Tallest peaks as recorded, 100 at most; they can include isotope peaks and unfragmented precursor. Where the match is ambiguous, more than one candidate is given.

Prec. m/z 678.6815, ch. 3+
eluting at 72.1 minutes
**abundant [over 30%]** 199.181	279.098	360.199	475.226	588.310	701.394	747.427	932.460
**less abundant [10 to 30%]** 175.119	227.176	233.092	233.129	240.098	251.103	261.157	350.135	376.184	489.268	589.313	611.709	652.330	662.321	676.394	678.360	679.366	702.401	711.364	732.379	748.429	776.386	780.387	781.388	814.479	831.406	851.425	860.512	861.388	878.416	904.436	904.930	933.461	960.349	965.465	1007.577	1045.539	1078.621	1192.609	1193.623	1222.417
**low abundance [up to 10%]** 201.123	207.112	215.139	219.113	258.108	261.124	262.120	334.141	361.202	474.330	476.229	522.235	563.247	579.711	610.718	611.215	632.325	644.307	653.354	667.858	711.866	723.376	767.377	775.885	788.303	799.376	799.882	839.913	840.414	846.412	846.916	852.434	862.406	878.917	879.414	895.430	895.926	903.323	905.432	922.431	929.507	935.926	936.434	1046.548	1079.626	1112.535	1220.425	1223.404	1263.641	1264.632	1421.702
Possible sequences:
#1 LLEQESAAFIAEWNKER 99%
Modifications: none
Formula: C91H140N24O29
Precursor error: +0.4 ppm
Share of listed intensity explained: 23%
Cleavages seen: 10 of 16
Source protein: EF-hand domain-containing protein (Esi_0211_0003, D7FR63)
Residues: 83-99
Taxon: Ectocarpus siliculosus
Residues the ladder does not order: S6-A7, A11-E12, W13-E16
Labelled peaks:
175.119	y1
199.181	a2
227.176	b2
632.325	y10(2+)
711.364	y12(2+)
711.866	y12(2+) iso1
732.379	y5
767.377	y13-NH3(2+)
775.885	y13(2+)
776.386	y13(2+) iso1
831.406	y14-NH3(2+)
839.913	y14(2+)
840.414	y14(2+) iso1
895.430	y15-H2O(2+)
895.926	y15-H2O(2+) iso1
904.436	y15(2+)
932.460	y7
933.461	y7 iso1
1045.539	y8
1046.548	y8 iso1
1192.609	y9
1193.623	y9 iso1
1263.641	y10
1421.702	y12
Probably co-isolated: LTNSM(ox)VPYFNAGAYLDNK (3+, m/z 678.66): b2 215.139, y2 261.157, y3 376.184, y4 489.268, b5 563.247, y5 652.330, b6 662.321, y7 780.387, y8 851.425, b8 922.431, y9 965.465, y10 1112.535

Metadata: Taxon: Ectocarpus siliculosus. The sample: strain: Ec32; material: histones from isolated nuclei; extract: acid-extracted histones, SDS-PAGE gel band, protease digest. Peptides were generated by digestion with trypsin. Peptides were fragmented with HCD and the spectra were recorded on Q Exactive HF-X.